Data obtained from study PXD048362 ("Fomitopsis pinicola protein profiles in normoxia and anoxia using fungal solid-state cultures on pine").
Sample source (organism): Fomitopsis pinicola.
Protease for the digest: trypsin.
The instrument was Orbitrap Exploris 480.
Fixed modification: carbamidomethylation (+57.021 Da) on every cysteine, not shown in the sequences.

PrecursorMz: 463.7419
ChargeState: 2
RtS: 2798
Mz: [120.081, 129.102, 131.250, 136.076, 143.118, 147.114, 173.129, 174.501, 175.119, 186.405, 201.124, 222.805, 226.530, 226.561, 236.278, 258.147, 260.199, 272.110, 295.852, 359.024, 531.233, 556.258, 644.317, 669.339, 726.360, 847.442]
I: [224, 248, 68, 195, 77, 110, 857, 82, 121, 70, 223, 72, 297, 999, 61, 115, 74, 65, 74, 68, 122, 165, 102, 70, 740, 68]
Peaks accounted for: Imm-Y at 136.076 | a2+ at 173.129 | y1+ at 175.119 | b2+ at 201.124 | b3+ at 258.147 | y4+ at 556.258 | y5+ at 669.339 | y6+ at 726.360
Potential peptides:
1. SLGLSYMR (prob. 98%)
Modified residues: none | Molecular formula: C40H67N11O12S | Calculated monoisotopic mass: 925.4691 Da | Share of listed intensity explained: 46% | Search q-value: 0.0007